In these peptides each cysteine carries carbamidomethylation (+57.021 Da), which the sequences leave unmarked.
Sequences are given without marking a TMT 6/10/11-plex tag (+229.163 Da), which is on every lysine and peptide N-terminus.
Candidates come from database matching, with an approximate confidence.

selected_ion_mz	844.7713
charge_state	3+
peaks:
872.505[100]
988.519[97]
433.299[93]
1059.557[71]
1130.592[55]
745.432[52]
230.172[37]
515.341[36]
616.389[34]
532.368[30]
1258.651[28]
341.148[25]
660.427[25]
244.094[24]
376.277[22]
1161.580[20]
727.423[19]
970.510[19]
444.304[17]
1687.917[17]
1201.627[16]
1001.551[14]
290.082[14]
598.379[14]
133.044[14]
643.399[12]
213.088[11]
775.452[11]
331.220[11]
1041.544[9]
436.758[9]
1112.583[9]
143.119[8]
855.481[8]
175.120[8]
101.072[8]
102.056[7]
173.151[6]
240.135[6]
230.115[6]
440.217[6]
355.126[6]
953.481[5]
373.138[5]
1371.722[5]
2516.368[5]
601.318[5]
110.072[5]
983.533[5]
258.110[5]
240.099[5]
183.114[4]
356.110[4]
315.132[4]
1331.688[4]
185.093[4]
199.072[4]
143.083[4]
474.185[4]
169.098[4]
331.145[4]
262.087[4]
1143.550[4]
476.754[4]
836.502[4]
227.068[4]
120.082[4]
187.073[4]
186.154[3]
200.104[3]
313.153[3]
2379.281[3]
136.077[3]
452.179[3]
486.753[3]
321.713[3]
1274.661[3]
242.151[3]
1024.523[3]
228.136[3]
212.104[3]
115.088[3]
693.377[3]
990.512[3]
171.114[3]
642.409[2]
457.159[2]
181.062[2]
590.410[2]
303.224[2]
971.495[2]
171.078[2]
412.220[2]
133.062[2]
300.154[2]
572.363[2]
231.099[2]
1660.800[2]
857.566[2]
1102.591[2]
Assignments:
y6+	872.505
b7+	988.519
y2+	433.299
b8+	1059.557
b9+	1130.592
b5+	745.432
cleaved tag	230.172
b3+	515.341
b4+	616.389
y3+	532.368
b11+	1258.651
PDQ internal	341.148
y4+	660.427
QD internal	244.094
y1+	376.277
y8+	1161.580
b5-H2O+	727.423
b7-H2O+	970.510
b2+	444.304
b10+	1201.627
y7+	1001.551
CE internal	290.082
b4-H2O+	598.379
imm(C(cam))	133.044
y4-NH3+	643.399
PD internal	213.088
y5+	775.452
b1+	331.220
b8-H2O+	1041.544
y6++	436.758
b9-H2O+	1112.583
GL-CO internal	143.119
b6-H2O+	855.481
imm(Q)	101.072
imm(E)	102.056
EQ-CO internal	230.115
PDQV internal	440.217
EQD-H2O internal	355.126
EQD internal	373.138
y7-H2O+	983.533
EQ internal	258.110
EQ-H2O internal	240.099
QDA internal	315.132
y10+	1331.688
PD-CO internal	185.093
AA internal	143.083
TEQD internal	474.185
GLC internal	331.145
CE-CO internal	262.087
DA internal	187.073
AAG internal	200.104
y9+	1274.661
AGL internal	242.151
QV internal	228.136
AA-CO internal	115.088
GL internal	171.114
a1+	303.224
b7-NH3+	971.495
TE internal	231.099
b14+	1660.800
a9+	1102.591
Sequences that fit:
1. TLATEQDAAAGLCEPDQVGK [50%]
2. TIATEQDAAAGLCEPDQVGK [50%]
Mass alone cannot separate the I and L versions.
Precursor neutral mass: 2531.292 Da

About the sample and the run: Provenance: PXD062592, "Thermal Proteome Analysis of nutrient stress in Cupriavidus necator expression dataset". Organism: Cupriavidus necator H16. Sample details: strain: H16; material: cells. Peptides were generated by digestion with trypsin. Acquisition was done on Q Exactive. Note that fragments of known charge are reported as if singly charged.